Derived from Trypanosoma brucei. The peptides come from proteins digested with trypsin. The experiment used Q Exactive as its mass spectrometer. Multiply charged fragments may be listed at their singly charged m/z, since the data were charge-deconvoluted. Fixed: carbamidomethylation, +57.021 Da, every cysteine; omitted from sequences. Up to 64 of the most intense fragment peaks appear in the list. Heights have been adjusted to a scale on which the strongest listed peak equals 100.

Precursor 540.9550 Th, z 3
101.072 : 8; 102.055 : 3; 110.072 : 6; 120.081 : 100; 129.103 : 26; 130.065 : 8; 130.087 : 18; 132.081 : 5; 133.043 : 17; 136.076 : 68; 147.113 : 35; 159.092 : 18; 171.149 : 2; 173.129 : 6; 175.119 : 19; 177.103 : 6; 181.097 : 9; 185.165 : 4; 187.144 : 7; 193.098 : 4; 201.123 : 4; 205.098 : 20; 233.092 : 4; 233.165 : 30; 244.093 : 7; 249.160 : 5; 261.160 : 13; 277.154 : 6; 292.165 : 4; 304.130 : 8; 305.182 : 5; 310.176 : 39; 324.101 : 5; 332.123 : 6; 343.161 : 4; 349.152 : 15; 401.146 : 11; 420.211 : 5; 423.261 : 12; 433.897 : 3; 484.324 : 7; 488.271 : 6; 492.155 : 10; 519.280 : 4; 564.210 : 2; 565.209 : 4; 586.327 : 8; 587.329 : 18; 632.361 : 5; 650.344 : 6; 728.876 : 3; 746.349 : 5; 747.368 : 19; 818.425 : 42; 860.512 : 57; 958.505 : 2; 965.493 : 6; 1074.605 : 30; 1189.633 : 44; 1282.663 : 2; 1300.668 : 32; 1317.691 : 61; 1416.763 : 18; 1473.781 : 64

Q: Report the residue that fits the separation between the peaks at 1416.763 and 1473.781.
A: The residue matching the gap of 57.018 is glycine (G), residue mass 57.021.

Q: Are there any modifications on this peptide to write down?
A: The answer is no.

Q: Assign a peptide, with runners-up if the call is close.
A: FGVQDVDGYRPLVR, very strong, 99%

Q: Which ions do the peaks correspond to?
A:
120.08	F immonium
136.08	Y immonium
1473.78	y13
1317.69	y11
860.51	y7
1189.63	y10
1300.67	y11-NH3
1074.61	y9
205.10	b2
175.12	y1
1416.76	y12
101.07	Q immonium
244.09	int QD
484.32	y4
177.10	a2
650.34	y11-H2O^2
488.27	y8^2
343.16	int VQD
728.88	y13-NH3^2
958.51	y8-NH3

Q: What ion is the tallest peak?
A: The ion observed at m/z 120.081 is F immonium. It represents the immonium ion of phenylalanine.

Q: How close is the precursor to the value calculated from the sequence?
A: Compared with the calculated m/z (540.9546), the error amounts to +0.7 ppm.

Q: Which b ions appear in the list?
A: b2.